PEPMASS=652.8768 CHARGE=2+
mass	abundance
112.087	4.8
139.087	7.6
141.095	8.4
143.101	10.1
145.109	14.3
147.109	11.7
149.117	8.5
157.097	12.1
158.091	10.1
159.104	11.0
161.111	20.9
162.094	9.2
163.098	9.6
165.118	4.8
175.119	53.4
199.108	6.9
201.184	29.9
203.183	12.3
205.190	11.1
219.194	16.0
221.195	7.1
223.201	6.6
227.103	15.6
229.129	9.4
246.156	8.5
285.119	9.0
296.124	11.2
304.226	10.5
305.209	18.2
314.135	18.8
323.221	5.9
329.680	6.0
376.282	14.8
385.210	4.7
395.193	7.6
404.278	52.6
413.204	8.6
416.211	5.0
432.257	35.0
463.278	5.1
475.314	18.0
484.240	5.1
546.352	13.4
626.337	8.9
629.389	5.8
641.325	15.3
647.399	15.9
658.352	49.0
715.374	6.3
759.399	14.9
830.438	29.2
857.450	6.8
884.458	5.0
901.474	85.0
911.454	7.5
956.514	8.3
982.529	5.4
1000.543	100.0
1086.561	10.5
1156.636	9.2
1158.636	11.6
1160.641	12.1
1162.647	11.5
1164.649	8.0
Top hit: [iTRAQ8plex]-VAATPESVAR
Match confidence: high, 99%
Close rivals: none
Modified residues: an iTRAQ 8-plex tag on the N-terminus | Chemical formula: C49[13C]7H97N16[15N]O18 | Monoisotopic mass: 1303.7403 Da | Precursor mass error: -0.9 ppm | Explained intensity: 51% | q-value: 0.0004 | Protein's organism: Phaeodactylum tricornutum | Measured neutral mass: 1303.739 Da
Matched peaks: y9 901.474; y1 175.119; b1 404.278; y6 658.352; y4 432.257; y8 830.438; internal-PES 314.135; b2 475.314; b4 647.399; internal-PE 227.103; y6-NH3 641.325; y7 759.399; a1 376.282; b3 546.352; internal-PES-H2O 296.124; y1-NH3 158.091; y2-NH3 229.129; internal-PESV 413.204; y2 246.156; internal-TP 199.108; y6(2+) 329.680; b4-H2O 629.389; internal-PESVA 484.240; imm. R-NH3 112.087

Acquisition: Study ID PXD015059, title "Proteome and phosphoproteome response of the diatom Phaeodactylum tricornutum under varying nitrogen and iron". Sample species: Phaeodactylum tricornutum. Recorded for this sample: material: cells. The proteins underwent trypsin digestion. Analysis was carried out on LTQ Orbitrap Velos.